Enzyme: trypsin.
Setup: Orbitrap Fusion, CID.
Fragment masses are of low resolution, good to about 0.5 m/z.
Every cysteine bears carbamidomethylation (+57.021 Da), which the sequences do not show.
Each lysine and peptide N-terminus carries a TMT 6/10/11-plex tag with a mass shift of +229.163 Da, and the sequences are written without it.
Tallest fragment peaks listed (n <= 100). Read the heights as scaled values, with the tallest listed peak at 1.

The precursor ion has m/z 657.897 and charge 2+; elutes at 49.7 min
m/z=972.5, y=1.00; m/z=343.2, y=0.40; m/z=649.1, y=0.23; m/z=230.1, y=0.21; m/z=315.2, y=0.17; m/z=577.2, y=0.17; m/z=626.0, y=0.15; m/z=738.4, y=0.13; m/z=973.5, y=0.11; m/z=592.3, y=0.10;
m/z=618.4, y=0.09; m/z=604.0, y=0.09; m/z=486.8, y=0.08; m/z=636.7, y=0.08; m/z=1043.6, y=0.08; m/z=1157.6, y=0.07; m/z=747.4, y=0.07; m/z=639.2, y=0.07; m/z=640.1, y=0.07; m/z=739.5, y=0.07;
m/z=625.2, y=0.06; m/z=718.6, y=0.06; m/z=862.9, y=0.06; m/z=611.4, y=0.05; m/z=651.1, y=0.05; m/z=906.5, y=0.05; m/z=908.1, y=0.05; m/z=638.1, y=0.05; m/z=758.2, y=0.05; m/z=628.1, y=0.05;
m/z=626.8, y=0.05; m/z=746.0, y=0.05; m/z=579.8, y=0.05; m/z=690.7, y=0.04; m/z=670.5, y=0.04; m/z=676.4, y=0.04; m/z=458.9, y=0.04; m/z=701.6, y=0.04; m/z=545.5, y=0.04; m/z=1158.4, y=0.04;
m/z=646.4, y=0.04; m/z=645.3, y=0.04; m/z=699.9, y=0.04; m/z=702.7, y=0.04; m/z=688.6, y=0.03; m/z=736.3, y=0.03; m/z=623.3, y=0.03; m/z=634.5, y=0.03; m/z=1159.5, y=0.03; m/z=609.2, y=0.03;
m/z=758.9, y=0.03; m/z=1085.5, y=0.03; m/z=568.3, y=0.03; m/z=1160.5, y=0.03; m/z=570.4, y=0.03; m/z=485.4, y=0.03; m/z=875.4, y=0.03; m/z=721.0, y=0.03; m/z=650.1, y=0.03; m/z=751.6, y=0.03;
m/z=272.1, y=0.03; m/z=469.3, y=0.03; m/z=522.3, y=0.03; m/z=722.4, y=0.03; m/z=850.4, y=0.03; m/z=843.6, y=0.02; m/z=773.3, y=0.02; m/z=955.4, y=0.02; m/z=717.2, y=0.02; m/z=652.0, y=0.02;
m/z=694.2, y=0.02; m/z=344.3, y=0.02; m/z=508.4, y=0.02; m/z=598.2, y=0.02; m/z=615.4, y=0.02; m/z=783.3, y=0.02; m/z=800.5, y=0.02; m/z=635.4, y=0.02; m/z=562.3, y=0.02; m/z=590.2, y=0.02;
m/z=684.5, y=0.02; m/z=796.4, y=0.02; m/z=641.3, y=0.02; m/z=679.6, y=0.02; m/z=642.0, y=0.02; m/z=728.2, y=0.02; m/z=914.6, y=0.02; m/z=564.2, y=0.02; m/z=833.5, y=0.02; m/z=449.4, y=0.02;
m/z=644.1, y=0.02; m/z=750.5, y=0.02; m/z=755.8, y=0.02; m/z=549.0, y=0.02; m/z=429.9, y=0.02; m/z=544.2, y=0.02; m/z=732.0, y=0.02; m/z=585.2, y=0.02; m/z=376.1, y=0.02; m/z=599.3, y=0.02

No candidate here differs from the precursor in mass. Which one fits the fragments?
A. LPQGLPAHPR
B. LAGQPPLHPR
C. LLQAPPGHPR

Answer: A (LPQGLPAHPR). Matches among the b and y ions: 15 for A, 9 for B and 9 for C.

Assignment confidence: 99%
Marked peaks: {"y2": 272.1, "y5": 577.2, "y7": 747.4, "y8": 875.4, "y9": 972.5, "y9++": 486.8, "b1": 343.2, "b3": 568.3, "b5": 738.4, "b7": 906.5, "b8": 1043.6, "a1": 315.2, "precursor-H2O++": 649.1, "b5 iso1": 739.5, "y9 iso1": 973.5}